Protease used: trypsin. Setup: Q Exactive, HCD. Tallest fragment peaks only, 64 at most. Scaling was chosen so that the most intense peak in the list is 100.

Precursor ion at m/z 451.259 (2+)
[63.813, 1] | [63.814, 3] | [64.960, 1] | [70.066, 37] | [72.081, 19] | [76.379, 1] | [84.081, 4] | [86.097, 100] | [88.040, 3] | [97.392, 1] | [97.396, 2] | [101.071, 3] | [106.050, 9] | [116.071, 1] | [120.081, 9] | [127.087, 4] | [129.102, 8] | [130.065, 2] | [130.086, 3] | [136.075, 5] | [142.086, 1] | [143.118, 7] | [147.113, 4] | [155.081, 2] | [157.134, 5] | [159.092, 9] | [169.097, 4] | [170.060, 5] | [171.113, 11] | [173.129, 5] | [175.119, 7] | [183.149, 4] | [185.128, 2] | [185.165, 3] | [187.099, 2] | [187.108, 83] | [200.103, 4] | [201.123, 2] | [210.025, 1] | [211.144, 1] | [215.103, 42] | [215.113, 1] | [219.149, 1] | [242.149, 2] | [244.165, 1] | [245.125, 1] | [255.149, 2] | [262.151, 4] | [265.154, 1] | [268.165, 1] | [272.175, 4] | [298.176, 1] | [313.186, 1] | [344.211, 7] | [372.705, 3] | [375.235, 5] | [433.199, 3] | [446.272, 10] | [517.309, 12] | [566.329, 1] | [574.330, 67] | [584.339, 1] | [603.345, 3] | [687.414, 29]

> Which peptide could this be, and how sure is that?
  DVIGAALSR, very high

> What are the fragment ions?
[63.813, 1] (?) | [63.814, 3] (?) | [64.960, 1] (?) | [70.066, 37] (?) | [72.081, 19] (imm V) | [76.379, 1] (?) | [84.081, 4] (?) | [86.097, 100] (imm L/I) | [88.040, 3] (a1) | [97.392, 1] (?) | [97.396, 2] (?) | [101.071, 3] (?) | [106.050, 9] (?) | [116.071, 1] (?) | [120.081, 9] (?) | [127.087, 4] (?) | [129.102, 8] (?) | [130.065, 2] (?) | [130.086, 3] (?) | [136.075, 5] (?) | [142.086, 1] (?) | [143.118, 7] (internal IG-CO) | [147.113, 4] (?) | [155.081, 2] (?) | [157.134, 5] (internal AL-CO) | [159.092, 9] (?) | [169.097, 4] (?) | [170.060, 5] (?) | [171.113, 11] (internal IG) | [173.129, 5] (internal LS-CO) | [175.119, 7] (y1) | [183.149, 4] (?) | [185.128, 2] (internal AL) | [185.165, 3] (?) | [187.099, 2] (?) | [187.108, 83] (a2) | [200.103, 4] (internal GAA) | [201.123, 2] (internal LS) | [210.025, 1] (?) | [211.144, 1] (?) | [215.103, 42] (b2) | [215.113, 1] (?) | [219.149, 1] (?) | [242.149, 2] (internal IGA) | [244.165, 1] (?) | [245.125, 1] (y2-NH3) | [255.149, 2] (?) | [262.151, 4] (y2) | [265.154, 1] (?) | [268.165, 1] (?) | [272.175, 4] (?) | [298.176, 1] (?) | [313.186, 1] (internal IGAA) | [344.211, 7] (y7^2) | [372.705, 3] (?) | [375.235, 5] (y3) | [433.199, 3] (?) | [446.272, 10] (y4) | [517.309, 12] (y5) | [566.329, 1] (?) | [574.330, 67] (y6) | [584.339, 1] (?) | [603.345, 3] (?) | [687.414, 29] (y7)

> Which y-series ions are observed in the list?
y1, y2, y3, y4, y5, y6 and y7.

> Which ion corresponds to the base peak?
Peak at m/z 86.097, assigned imm L/I: the immonium ion of leucine or isoleucine.